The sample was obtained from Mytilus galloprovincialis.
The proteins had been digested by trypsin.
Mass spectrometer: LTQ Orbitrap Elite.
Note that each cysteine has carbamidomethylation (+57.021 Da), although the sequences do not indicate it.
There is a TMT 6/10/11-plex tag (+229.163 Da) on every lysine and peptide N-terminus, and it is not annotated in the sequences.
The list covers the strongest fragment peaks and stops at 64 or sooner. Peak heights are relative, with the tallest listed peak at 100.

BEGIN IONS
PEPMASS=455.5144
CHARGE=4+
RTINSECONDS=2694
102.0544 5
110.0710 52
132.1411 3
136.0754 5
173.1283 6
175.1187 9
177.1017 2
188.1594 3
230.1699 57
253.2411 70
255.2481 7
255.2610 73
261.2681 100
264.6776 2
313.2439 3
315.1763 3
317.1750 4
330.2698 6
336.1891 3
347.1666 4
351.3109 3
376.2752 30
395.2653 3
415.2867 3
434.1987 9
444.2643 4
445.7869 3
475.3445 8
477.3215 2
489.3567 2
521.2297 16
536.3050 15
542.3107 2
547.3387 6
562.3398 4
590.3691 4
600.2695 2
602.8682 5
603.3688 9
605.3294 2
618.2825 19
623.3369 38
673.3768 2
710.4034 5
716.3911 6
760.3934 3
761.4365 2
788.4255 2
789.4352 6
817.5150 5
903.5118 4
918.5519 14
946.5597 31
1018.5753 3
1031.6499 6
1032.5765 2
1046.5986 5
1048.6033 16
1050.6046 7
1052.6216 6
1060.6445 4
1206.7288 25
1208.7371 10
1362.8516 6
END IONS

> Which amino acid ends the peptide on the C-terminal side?
The residue is lysine (K).

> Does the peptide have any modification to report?
No, none to report.

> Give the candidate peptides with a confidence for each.
KTEELHSCK, probability 0.99

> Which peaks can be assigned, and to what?
376.2752 y1; 536.3050 y2; 623.3369 y3; 760.3934 y4; 817.5150 b3; 946.5597 b4; 605.3294 y3-18; 102.0544 imm E; 110.0710 imm H; 230.1699 whole tag

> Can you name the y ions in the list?
y1, y2, y3 and y4.

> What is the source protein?
Coiled-coil domain-containing protein 39 (MGAL_10B087466, A0A8B6DXB5), residues 408 to 416.

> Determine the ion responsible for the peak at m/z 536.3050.
m/z 536.3050 is y2: the last 2 residues (CK), charge 1+.